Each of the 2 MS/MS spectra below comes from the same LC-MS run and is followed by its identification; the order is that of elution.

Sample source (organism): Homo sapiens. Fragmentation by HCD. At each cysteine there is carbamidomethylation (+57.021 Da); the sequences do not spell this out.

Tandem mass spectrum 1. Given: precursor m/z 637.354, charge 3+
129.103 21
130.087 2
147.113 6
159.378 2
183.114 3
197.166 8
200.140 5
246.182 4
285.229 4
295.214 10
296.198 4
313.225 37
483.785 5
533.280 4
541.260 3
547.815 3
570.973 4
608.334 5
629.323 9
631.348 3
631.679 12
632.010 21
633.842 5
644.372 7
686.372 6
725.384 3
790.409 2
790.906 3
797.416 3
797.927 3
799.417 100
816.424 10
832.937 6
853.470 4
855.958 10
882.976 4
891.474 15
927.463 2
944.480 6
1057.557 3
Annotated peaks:
y1 +K 147.113
y2 +V 246.182
y7 644.372
y9 +GD 816.424
y10 +Q 944.480
y11 +I 1057.557
y14^2 +GEK 686.372
y16^2 +PE 799.417
y16^3 533.280
y17^2 +I 855.958
y17^3 570.973
y18^2 +A 891.474
b2 +KA 200.140
b3 +I 313.225
b7 725.384
b8 +K 853.470
b9^2 +I 483.785
b10^2 +Q 547.815
b12^2 +GD 633.842
b16^2 797.416
b17^2 +A 832.937
y1-H2O 129.103
y1-NH3 130.087
y10-NH3 927.463
y16-H2O^2 790.409
y16-NH3^2 790.906
b2-NH3 183.114
b3-H2O 295.214
b3-NH3 296.198
a3 285.229
p-H2O^3 631.348
p-NH3^3 631.679
internal-PEGEK 541.260
p-NH3^3+i 632.010
Possible sequences:
  KAIPEGEKIQGDGAQAAVK [high]
Modified residues: none
Formula: C82H140N24O28
From protein: Calcium/calmodulin-dependent protein kinase type IV (CAMK4, Q16566)

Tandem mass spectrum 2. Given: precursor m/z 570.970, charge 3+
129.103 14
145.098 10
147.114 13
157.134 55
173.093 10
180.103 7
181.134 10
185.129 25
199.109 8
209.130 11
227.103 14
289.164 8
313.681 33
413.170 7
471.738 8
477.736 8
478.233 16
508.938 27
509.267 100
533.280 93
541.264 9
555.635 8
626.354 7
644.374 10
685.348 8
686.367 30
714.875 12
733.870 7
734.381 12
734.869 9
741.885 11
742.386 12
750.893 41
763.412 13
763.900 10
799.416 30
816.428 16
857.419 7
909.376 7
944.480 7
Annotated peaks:
y1 +K 147.114
y7 644.374
y9 +GD 816.428
y10 +Q 944.480
y14^2 686.367
y15^2 +E 750.893
y16^2 +P 799.416
y16^3 533.280
y1-H2O 129.103
y15-H2O^2 741.885
internal-PEGE 413.170
internal-PEGEK 541.264
y15-H2O^2+i 742.386
Possible sequences:
  IPEGEKIQGDGAQAAVK [fairly high]
Modified residues: none
Formula: C73H123N21O26
From protein: Calcium/calmodulin-dependent protein kinase type IV (CAMK4, Q16566)